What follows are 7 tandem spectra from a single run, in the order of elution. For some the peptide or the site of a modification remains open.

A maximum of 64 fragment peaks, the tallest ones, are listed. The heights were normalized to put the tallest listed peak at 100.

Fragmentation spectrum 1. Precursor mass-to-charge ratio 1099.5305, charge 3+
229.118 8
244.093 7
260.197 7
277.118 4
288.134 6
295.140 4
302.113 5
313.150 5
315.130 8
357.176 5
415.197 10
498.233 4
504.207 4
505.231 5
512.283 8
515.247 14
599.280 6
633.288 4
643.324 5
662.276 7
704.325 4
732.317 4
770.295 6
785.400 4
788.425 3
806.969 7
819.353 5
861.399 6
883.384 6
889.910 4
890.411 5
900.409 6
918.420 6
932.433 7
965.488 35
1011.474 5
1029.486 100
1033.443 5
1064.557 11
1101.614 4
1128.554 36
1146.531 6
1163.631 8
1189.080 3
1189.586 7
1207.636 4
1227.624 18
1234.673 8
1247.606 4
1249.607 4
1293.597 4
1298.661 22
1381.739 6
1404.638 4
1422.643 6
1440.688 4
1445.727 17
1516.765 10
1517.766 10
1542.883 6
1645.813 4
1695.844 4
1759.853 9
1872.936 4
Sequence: LDWTTDSVDLFEINEAFAVVPM[+15.9949]AAMHDLK picked at isotope +2 (very high)
Share of listed intensity explained: 85%
Protein's organism: Cupriavidus necator
Measured neutral mass: 3295.570 Da (M+2 peak)
Residues the ladder does not order: L1-D2, T4-D6, H26-D27, L28-K29
Assignments:
m/z 260.197: y2
m/z 512.283: y4
m/z 643.324: y5
m/z 785.400: y7
m/z 932.433: y8
m/z 1029.486: y9
m/z 515.247: y9++
m/z 1128.554: y10
m/z 1227.624: y11
m/z 1298.661: y12
m/z 1445.727: y13
m/z 1516.765: y14
m/z 1645.813: y15
m/z 1759.853: y16
m/z 1872.936: y17
m/z 1189.080: y21++
m/z 1440.688: y26++
m/z 229.118: b2
m/z 415.197: b3
m/z 732.317: b6
m/z 819.353: b7
m/z 918.420: b8
m/z 1033.443: b9
m/z 1146.531: b10
m/z 1293.597: b11
m/z 1422.643: b12
m/z 965.488: y9-CH4SO
m/z 1011.474: y9-H2O
m/z 1064.557: y10-CH4SO
m/z 1163.631: y11-CH4SO
m/z 1381.739: y13-CH4SO
m/z 1695.844: y16-CH4SO
m/z 498.233: b4-H2O
m/z 599.280: b5-H2O
m/z 900.409: b8-H2O
m/z 1404.638: b12-H2O
m/z 704.325: a6
m/z 244.093: internal NE
m/z 277.118: internal FE
m/z 288.134: internal WT
m/z 302.113: internal DW
m/z 315.130: internal NEA
m/z 357.176: internal EIN
m/z 504.207: internal DWTT
m/z 505.231: internal DLFE
m/z 1189.586: y21++ 13C
m/z 1517.766: y14 13C

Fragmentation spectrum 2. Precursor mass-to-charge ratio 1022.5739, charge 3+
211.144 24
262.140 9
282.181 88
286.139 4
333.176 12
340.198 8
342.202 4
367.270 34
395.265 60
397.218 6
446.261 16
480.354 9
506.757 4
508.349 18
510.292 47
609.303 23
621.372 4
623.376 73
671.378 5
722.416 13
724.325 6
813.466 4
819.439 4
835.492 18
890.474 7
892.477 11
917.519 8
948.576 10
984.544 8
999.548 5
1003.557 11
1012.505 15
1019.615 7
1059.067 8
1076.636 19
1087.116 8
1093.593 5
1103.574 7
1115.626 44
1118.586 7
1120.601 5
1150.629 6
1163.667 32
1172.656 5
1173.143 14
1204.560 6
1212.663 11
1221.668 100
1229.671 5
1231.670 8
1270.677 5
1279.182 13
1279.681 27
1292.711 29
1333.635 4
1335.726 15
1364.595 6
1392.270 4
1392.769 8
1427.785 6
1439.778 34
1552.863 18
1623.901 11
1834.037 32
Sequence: IPAILDPN[+0.9840]GPGGKPLALFESGAILLYLADK picked at isotope +1 (high)
Share of listed intensity explained: 82%
Protein's organism: Cupriavidus necator
Measured neutral mass: 3064.700 Da (M+1 peak)
Residues the ladder does not order: N8-G9, P10-G12, P14-L15, L24-Y26, D29-K30
Assignments:
m/z 262.140: y2
m/z 333.176: y3
m/z 446.261: y4
m/z 835.492: y7
m/z 948.576: y8
m/z 1019.615: y9
m/z 1076.636: y10
m/z 1163.667: y11
m/z 1292.711: y12
m/z 1439.778: y13
m/z 1552.863: y14
m/z 1623.901: y15
m/z 1834.037: y17
m/z 917.519: y17++
m/z 1087.116: y21++
m/z 1173.143: y23++
m/z 1221.668: y24++
m/z 1279.182: y25++
m/z 1335.726: y26++
m/z 1392.270: y27++
m/z 1427.785: y28++
m/z 984.544: y29+++
m/z 211.144: b2
m/z 282.181: b3
m/z 395.265: b4
m/z 508.349: b5
m/z 623.376: b6
m/z 892.477: b9
m/z 1103.574: b12
m/z 1231.670: b13
m/z 813.466: b17++
m/z 1059.067: b22++
m/z 1212.663: y24-H2O++
m/z 1270.677: y25-NH3++
m/z 367.270: a4
m/z 480.354: a5
m/z 340.198: internal PGGK
m/z 342.202: internal ILD
m/z 510.292: internal PAILD
m/z 671.378: internal PLALFE
m/z 1279.681: y25++ 13C
m/z 1392.769: y27++ 13C

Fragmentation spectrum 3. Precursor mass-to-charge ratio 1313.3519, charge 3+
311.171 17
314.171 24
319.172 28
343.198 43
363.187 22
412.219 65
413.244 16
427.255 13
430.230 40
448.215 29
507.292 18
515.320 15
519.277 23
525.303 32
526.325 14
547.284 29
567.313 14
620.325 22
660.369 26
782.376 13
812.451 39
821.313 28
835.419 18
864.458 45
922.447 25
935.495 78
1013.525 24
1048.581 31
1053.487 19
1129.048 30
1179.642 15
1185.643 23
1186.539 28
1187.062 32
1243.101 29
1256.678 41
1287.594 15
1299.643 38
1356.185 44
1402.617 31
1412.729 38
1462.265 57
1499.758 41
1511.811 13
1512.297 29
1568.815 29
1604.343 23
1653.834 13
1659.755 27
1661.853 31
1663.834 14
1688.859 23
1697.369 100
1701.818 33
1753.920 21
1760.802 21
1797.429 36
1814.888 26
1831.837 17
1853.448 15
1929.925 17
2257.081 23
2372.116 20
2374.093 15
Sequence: TLQSIADANVVILLLDAQQDISDQDAHIAGFIVESGR picked at isotope +2 (very high)
Share of listed intensity explained: 68%
Protein's organism: Cupriavidus necator
Measured neutral mass: 3937.034 Da (M+2 peak)
Residues the ladder does not order: T1-Q3, A17-Q19, S22-D23, Q24-D25, G30-F31, S35-R37
Assignments:
m/z 319.172: y3
m/z 448.215: y4
m/z 547.284: y5
m/z 660.369: y6
m/z 864.458: y8
m/z 935.495: y9
m/z 1048.581: y10
m/z 1185.643: y11
m/z 1256.678: y12
m/z 1499.758: y14
m/z 1701.818: y16
m/z 1814.888: y17
m/z 1929.925: y18
m/z 2257.081: y21
m/z 1129.048: y21++
m/z 2372.116: y22
m/z 1243.101: y23++
m/z 1299.643: y24++
m/z 1356.185: y25++
m/z 1412.729: y26++
m/z 1462.265: y27++
m/z 1511.811: y28++
m/z 1568.815: y29++
m/z 1604.343: y30++
m/z 1661.853: y31++
m/z 1697.369: y32++
m/z 1753.920: y33++
m/z 1797.429: y34++
m/z 343.198: b3
m/z 430.230: b4
m/z 1013.525: b10
m/z 620.325: y12-NH3++
m/z 1688.859: y32-NH3++
m/z 412.219: b4-H2O
m/z 525.303: b5-H2O

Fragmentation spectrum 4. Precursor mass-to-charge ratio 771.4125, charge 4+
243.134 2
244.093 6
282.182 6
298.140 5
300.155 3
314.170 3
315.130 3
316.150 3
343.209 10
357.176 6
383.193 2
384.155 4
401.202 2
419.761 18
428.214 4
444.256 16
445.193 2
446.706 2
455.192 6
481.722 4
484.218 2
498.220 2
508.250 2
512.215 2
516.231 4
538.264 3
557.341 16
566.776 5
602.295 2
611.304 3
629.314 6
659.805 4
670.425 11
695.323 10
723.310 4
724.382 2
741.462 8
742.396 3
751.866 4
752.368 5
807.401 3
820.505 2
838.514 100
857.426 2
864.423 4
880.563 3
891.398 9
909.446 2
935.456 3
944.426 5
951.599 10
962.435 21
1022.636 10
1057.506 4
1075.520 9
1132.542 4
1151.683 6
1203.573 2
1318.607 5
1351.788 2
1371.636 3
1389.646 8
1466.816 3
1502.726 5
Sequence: YGYAGPGGPAALGADALLDSLEALPALLTPAR picked at isotope +1 (very high)
Share of listed intensity explained: 80%
Protein's organism: Cupriavidus necator
Measured neutral mass: 3081.621 Da (M+1 peak)
Residues the ladder does not order: Y1-Y3, P6-G8, P9-A10, S20-L21, P30-R32
Assignments:
m/z 343.209: y3
m/z 444.256: y4
m/z 557.341: y5
m/z 670.425: y6
m/z 741.462: y7
m/z 838.514: y8
m/z 419.761: y8++
m/z 951.599: y9
m/z 1022.636: y10
m/z 1151.683: y11
m/z 1351.788: y13
m/z 1466.816: y14
m/z 384.155: b3
m/z 455.192: b4
m/z 512.215: b5
m/z 723.310: b8
m/z 891.398: b10
m/z 962.435: b11
m/z 1075.520: b12
m/z 1132.542: b13
m/z 1203.573: b14
m/z 1318.607: b15
m/z 1389.646: b16
m/z 1502.726: b17
m/z 820.505: y8-H2O
m/z 944.426: b11-H2O
m/z 1057.506: b12-H2O
m/z 1371.636: b16-H2O
m/z 484.218: a5
m/z 243.134: internal LE
m/z 244.093: internal GAD
m/z 282.182: internal ALP
m/z 298.140: internal LDS-H2O
m/z 300.155: internal DAL
m/z 314.170: internal LEA
m/z 315.130: internal GADA
m/z 316.150: internal LDS
m/z 357.176: internal LGAD
m/z 401.202: internal SLEA
m/z 445.193: internal DSLE

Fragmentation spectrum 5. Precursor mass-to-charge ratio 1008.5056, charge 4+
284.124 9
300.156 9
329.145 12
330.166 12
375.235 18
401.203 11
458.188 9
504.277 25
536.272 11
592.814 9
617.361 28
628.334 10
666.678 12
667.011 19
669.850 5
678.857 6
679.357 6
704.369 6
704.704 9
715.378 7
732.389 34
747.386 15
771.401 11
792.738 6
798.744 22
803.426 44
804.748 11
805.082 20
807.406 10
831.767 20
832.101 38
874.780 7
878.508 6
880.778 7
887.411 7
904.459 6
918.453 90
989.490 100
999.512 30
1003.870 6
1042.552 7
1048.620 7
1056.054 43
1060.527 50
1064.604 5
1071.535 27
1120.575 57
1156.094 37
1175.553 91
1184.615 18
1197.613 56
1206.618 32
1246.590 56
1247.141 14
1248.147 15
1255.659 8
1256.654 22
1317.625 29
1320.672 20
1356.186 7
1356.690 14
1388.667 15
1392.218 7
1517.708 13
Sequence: PPLSESEFLALATQELDRIEATVEAAADAADADIEISR picked at isotope +3 (very high)
Share of listed intensity explained: 75%
Protein's organism: Cupriavidus necator
Measured neutral mass: 4029.993 Da (M+3 peak)
Residues the ladder does not order: P1-F8, L9-A10, T13-R18, I36-R38
Assignments:
m/z 375.235: y3
m/z 504.277: y4
m/z 617.361: y5
m/z 732.389: y6
m/z 803.426: y7
m/z 918.453: y8
m/z 989.490: y9
m/z 1060.527: y10
m/z 1175.553: y11
m/z 1246.590: y12
m/z 1317.625: y13
m/z 1388.667: y14
m/z 1517.708: y15
m/z 887.411: b8
m/z 1071.535: b10
m/z 1184.615: b11
m/z 1255.659: b12
m/z 999.512: b18++
m/z 1056.054: b19++
m/z 1120.575: b20++
m/z 1156.094: b21++
m/z 1206.618: b22++
m/z 1320.672: b24++
m/z 1356.186: b25++
m/z 1197.613: b22-H2O++
m/z 1247.141: b23-H2O++
m/z 300.156: internal VEA
m/z 329.145: internal AAAD
m/z 330.166: internal LSE
m/z 401.203: internal EATV
m/z 1256.654: b12 13C
m/z 1356.690: b25++ 13C

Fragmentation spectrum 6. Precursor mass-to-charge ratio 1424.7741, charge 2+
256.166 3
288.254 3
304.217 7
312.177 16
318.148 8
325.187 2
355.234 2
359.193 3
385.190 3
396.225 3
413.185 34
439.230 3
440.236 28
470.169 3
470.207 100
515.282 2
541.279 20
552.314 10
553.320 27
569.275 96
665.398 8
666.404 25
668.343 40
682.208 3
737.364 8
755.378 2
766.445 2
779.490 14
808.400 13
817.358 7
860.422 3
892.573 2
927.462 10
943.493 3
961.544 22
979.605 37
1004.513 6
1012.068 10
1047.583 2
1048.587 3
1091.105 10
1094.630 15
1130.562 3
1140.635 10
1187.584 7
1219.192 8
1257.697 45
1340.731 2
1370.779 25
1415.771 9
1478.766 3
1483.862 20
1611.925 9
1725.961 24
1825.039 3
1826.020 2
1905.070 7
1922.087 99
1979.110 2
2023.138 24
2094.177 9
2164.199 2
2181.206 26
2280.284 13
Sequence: C[+39.9949]GIVGVVSATPVNQLIYDSLLLLQHR (moderate)
Measured neutral mass: 2847.534 Da
Assignments:
m/z 312.177: y2
m/z 440.236: y3
m/z 553.320: y4
m/z 666.404: y5
m/z 779.490: y6
m/z 892.573: y7
m/z 979.605: y8
m/z 1094.630: y9
m/z 1257.697: y10
m/z 1370.779: y11
m/z 1483.862: y12
m/z 1611.925: y13
m/z 1725.961: y14
m/z 1825.039: y15
m/z 1922.087: y16
m/z 961.544: y16++
m/z 2023.138: y17
m/z 1012.068: y17++
m/z 2094.177: y18
m/z 1047.583: y18++
m/z 2181.206: y19
m/z 1091.105: y19++
m/z 2280.284: y20
m/z 1140.635: y20++
m/z 413.185: b4
m/z 470.207: b5
m/z 569.275: b6
m/z 668.343: b7
m/z 755.378: b8
m/z 927.462: b10
m/z 1478.766: b15
m/z 1905.070: y16-NH3
m/z 737.364: b8-H2O
m/z 808.400: b9-H2O
m/z 385.190: a4
m/z 541.279: a6
m/z 1415.771: precursor-H2O++
m/z 256.166: internal VGV
m/z 355.234: internal QLI
m/z 359.193: internal VSAT
m/z 439.230: internal PVNQ
m/z 552.314: internal PVNQL
m/z 665.398: internal PVNQLI

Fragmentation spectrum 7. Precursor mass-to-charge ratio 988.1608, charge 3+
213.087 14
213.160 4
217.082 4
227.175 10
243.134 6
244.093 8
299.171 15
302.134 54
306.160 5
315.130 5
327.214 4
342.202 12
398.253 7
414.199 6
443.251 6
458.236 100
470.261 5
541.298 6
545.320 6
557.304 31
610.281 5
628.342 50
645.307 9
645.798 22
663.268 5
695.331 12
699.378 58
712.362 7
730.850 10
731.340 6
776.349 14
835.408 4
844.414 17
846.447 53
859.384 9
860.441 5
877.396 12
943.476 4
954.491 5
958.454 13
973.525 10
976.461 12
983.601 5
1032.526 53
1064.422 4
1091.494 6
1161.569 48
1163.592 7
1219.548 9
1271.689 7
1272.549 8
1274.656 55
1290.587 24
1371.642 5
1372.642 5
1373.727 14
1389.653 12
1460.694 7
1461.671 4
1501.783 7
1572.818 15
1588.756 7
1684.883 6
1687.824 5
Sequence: LLDTSDMTVDQAVAQVLEWFAAVRPDA picked at isotope +1 (very high)
Share of listed intensity explained: 83%
Protein's organism: Cupriavidus necator
Measured neutral mass: 2961.461 Da (M+1 peak)
Residues the ladder does not order: S5-D6, P25-A27
Assignments:
m/z 302.134: y3
m/z 458.236: y4
m/z 557.304: y5
m/z 628.342: y6
m/z 699.378: y7
m/z 846.447: y8
m/z 1032.526: y9
m/z 1161.569: y10
m/z 1274.656: y11
m/z 1373.727: y12
m/z 1501.783: y13
m/z 1572.818: y14
m/z 227.175: b2
m/z 342.202: b3
m/z 443.251: b4
m/z 645.307: b6
m/z 776.349: b7
m/z 877.396: b8
m/z 976.461: b9
m/z 1091.494: b10
m/z 1219.548: b11
m/z 1290.587: b12
m/z 1389.653: b13
m/z 1460.694: b14
m/z 1588.756: b15
m/z 1687.824: b16
m/z 306.160: y6-NH3++
m/z 859.384: b8-H2O
m/z 958.454: b9-H2O
m/z 1371.642: b13-H2O
m/z 1372.642: b13-NH3
m/z 213.087: internal PD
m/z 213.160: internal VL
m/z 217.082: internal DT
m/z 243.134: internal LE
m/z 244.093: internal DQ
m/z 299.171: internal QAV
m/z 315.130: internal DQA
m/z 327.214: internal AVR
m/z 398.253: internal AAVR
m/z 414.199: internal VDQA
m/z 470.261: internal QVLE

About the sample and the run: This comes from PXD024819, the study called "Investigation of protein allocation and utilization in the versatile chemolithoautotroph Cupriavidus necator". Source species: Cupriavidus necator H16. Conditions of this sample: strain: H16 (DSM 428); genome: GCA_000009285.2; material: whole cells; setting: chemostat steady state; medium: minimal medium, ammonium limitation (fructose carbon source); dilution rate: 0.25 per hour. enzyme=trypsin. Instrument: Q Exactive HF (fragmentation by HCD).